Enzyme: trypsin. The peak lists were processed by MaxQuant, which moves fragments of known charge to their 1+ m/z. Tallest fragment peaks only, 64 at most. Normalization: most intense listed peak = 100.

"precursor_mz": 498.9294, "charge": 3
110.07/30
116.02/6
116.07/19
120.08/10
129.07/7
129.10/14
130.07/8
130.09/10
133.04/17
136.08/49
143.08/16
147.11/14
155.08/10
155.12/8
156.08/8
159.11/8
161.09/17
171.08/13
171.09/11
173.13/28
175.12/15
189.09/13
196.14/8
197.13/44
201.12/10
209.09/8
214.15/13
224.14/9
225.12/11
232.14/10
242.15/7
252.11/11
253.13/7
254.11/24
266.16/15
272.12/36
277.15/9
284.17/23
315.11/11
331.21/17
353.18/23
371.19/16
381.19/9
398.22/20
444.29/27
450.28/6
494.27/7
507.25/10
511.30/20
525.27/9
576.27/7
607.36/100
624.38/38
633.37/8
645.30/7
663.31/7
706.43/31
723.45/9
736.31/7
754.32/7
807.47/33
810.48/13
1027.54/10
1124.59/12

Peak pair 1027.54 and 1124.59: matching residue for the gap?
Gap of 97.05 observed, consistent with residue mass 97.05 for proline (P).

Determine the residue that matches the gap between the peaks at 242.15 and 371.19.
The gap equals 129.04 and corresponds to glutamate (E), which has a residue mass of 129.04.

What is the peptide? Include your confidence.
QLEPGC(cam)SVLLNHK
Estimated confidence: 99%
Other candidates: n/a

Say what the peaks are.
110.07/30 [Imm-H]
116.02/6 [?]
116.07/19 [?]
120.08/10 [?]
129.07/7 [?]
129.10/14 [y1-18]
130.07/8 [?]
130.09/10 [y1-17]
133.04/17 [Imm-C(cam)]
136.08/49 [?]
143.08/16 [?]
147.11/14 [y1]
155.08/10 [int. PG]
155.12/8 [?]
156.08/8 [?]
159.11/8 [?]
161.09/17 [?]
171.08/13 [?]
171.09/11 [?]
173.13/28 [?]
175.12/15 [?]
189.09/13 [?]
196.14/8 [?]
197.13/44 [?]
201.12/10 [?]
209.09/8 [?]
214.15/13 [a2]
224.14/9 [b2-18]
225.12/11 [b2-17]
232.14/10 [?]
242.15/7 [b2]
252.11/11 [int. NH]
253.13/7 [?]
254.11/24 [?]
266.16/15 [y2-18]
272.12/36 [?]
277.15/9 [?]
284.17/23 [y2]
315.11/11 [int. PGC(cam)]
331.21/17 [?]
353.18/23 [b3-18]
371.19/16 [b3]
381.19/9 [y3-17]
398.22/20 [y3]
444.29/27 [?]
450.28/6 [?]
494.27/7 [y4-17]
507.25/10 [b5-18]
511.30/20 [y4]
525.27/9 [b5]
576.27/7 [?]
607.36/100 [y5-17]
624.38/38 [y5]
633.37/8 [?]
645.30/7 [?]
663.31/7 [?]
706.43/31 [y6-17]
723.45/9 [y6]
736.31/7 [?]
754.32/7 [b7-18]
807.47/33 [?]
810.48/13 [y7]
1027.54/10 [y9]
1124.59/12 [y10]